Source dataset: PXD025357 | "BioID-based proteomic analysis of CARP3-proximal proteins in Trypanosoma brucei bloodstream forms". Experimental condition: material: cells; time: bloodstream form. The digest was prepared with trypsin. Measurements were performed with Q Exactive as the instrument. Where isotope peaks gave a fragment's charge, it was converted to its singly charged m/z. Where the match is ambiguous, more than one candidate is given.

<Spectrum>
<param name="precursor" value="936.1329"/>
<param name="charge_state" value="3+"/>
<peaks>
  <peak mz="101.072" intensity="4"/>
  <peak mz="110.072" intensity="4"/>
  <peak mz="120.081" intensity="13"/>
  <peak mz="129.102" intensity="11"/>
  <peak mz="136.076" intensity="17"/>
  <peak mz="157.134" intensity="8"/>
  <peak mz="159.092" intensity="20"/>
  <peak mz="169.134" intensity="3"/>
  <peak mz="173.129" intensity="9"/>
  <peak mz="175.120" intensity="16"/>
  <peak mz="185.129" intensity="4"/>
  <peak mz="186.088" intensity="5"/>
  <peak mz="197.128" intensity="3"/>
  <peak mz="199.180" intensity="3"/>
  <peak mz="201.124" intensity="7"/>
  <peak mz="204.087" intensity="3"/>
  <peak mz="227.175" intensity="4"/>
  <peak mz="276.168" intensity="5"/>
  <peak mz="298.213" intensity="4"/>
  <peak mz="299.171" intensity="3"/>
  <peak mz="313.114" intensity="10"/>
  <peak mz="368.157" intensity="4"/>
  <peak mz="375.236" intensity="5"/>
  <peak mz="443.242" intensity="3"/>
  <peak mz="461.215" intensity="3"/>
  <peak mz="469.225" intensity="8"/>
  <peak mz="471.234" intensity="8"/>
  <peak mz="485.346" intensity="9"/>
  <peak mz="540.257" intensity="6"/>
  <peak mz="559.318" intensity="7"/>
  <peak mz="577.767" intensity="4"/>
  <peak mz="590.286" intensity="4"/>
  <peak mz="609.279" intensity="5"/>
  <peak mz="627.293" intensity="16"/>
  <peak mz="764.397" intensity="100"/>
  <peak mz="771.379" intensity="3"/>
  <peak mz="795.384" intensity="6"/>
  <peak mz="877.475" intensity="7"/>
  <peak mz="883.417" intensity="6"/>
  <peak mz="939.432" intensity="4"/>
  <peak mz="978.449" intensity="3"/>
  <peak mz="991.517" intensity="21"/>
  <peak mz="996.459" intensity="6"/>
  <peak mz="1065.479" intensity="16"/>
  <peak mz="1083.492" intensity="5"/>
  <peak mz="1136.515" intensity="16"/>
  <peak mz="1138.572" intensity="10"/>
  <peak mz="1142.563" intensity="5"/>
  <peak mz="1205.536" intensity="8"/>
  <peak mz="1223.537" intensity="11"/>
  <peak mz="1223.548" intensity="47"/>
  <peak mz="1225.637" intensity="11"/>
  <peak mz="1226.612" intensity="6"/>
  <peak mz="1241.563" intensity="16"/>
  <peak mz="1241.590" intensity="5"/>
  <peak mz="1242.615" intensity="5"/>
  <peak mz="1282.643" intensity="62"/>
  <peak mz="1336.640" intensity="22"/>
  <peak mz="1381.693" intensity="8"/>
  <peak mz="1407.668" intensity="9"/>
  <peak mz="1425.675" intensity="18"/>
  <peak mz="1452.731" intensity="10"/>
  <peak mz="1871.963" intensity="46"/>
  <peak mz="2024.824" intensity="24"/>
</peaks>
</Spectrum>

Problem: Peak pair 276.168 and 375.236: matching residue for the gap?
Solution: That is a gap of 99.068, so it matches valine (V) (residue mass 99.068).

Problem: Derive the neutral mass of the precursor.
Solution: Neutral mass: 2805.377 Da; formula: (m/z − 1.00728) × 3.

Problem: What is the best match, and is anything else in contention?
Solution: M(+15.99)HLAASPASGGSASIAVGSFNIPYEVTR
Confidence: 0.98
Not ruled out: none close

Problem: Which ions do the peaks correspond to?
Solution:
  110.072 immonium H
  120.081 immonium F
  136.076 immonium Y
  157.134 int LA-CO
  173.129 int SI-CO
  175.120 y1
  185.129 int LA
  201.124 int SI
  276.168 y2
  375.236 y3
  461.215 b10-H2O++
  469.225 b4
  540.257 b5
  577.767 b13++
  590.286 int PYEVT
  609.279 b6-H2O
  627.293 b6
  764.397 y6
  795.384 b8
  877.475 y7
  939.432 b10
  978.449 b11-H2O
  991.517 y8
  996.459 b11
  1065.479 b12-H2O
  1083.492 b12
  1136.515 b13-H2O
  1223.548 b14-H2O
  1225.637 y10
  1241.563 b14
  1282.643 y11
  1336.640 b15-H2O
  1407.668 b16-H2O
  1425.675 b16

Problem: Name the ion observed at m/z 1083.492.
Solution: The peak at m/z 1083.492 comes from b12, that is, the first 12 residues (MHLAASPASGGS), charge 1+.